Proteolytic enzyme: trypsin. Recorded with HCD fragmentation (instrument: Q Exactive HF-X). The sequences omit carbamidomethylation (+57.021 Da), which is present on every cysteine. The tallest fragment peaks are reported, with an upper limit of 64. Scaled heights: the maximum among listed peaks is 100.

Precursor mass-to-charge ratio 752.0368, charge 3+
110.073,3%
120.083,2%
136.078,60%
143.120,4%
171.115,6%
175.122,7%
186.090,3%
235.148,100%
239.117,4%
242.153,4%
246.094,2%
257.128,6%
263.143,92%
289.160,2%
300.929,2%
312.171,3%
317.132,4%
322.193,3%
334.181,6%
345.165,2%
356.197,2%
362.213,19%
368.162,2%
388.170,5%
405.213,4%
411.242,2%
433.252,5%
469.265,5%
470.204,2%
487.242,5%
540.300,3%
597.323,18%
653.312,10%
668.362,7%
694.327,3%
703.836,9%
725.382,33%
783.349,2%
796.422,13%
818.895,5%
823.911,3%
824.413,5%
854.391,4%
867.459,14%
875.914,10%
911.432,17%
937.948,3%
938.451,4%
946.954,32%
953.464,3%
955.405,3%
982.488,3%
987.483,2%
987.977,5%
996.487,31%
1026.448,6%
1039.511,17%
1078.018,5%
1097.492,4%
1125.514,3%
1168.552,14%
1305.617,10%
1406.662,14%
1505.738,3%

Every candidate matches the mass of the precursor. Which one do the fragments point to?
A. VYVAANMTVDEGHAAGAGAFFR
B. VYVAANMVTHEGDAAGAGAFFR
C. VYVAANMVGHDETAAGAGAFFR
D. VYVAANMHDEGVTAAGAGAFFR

Final answer: B, VYVAANMVTHEGDAAGAGAFFR.

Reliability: confident
Annotation:
mz,ion
110.07,immonium H
120.08,immonium F
136.08,immonium Y
143.12,int VA-CO
171.12,int VA
175.12,y1
186.09,int AN
235.15,a2
239.12,int TH
242.15,int VAA
246.09,int NM
257.13,int AAN
263.14,b2
317.13,int ANM
322.19,y2
334.18,int YVA
345.17,int NMV
356.20,int VAAN
362.21,b3
368.16,int THE
388.17,int AANM
433.25,b4
469.27,y3
540.30,y4
597.32,y5
653.31,y13++
668.36,y6
694.33,b13++
703.84,y14++
725.38,y7
796.42,y8
818.90,y16++
867.46,y9
875.91,y17++
911.43,y18++
937.95,y19-H2O++
938.45,y19-H2O++ M+1
946.95,y19++
982.49,y10
987.48,y20-H2O++
987.98,y20-NH3++
996.49,y20++
1039.51,y11
1078.02,y21++
1168.55,y12
1305.62,y13
1406.66,y14
1505.74,y15